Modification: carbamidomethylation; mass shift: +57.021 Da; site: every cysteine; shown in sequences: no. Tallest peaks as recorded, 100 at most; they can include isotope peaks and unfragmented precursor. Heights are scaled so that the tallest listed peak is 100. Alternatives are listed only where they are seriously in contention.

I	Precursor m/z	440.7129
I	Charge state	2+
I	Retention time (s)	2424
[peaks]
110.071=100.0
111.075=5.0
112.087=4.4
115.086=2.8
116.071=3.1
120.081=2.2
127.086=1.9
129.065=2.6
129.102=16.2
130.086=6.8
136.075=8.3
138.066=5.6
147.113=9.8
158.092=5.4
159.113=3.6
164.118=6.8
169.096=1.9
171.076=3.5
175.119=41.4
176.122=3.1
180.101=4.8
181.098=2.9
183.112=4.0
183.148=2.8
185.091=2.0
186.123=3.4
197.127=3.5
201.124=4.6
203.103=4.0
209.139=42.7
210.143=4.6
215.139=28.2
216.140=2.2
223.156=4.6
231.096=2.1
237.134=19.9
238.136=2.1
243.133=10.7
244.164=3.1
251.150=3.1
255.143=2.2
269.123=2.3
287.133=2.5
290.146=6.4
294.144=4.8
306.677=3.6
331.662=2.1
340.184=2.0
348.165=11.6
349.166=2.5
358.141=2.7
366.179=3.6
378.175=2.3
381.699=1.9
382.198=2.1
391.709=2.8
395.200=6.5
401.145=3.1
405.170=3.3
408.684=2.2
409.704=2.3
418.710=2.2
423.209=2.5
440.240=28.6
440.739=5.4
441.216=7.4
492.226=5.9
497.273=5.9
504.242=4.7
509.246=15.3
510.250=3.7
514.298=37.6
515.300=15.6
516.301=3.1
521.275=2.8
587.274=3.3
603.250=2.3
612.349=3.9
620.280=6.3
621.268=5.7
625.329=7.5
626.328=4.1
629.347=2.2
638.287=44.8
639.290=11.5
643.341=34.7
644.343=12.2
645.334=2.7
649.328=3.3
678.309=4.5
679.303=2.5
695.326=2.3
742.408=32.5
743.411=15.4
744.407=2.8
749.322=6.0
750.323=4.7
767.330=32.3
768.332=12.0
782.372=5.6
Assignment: LEENGYR
Conf.: 0.99
Mods: none; Chemical formula: C37H57N11O14; Calculated monoisotopic mass: 879.4086 Da; Error: +3.0 ppm; Share of listed intensity explained: 29%; Bonds covered: 5 of 6; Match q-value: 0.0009; Protein: Oxysterol-binding protein 1 (Osbp, Q3B7Z2); Stretches of unproven order: G5-Y6
Ions assigned:
y5: 638.287
y1: 175.119
y6: 767.330
a2: 215.139
y4: 509.246
y6 isotope: 768.332
y5 isotope: 639.290
b2: 243.133
imm(Y): 136.075
y3: 395.200
y5-H2O: 620.280
y6-H2O: 749.322
y1-NH3: 158.092
y6-H2O isotope: 750.323
imm(R-NH3): 112.087
y4 isotope: 510.250
y1 isotope: 176.122
y3-NH3: 378.175
a2 isotope: 216.140

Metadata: The sample derives from Mus musculus. The enzyme used for digestion was trypsin. The fragmentation method was HCD, and the measurements were made on Orbitrap Exploris 480.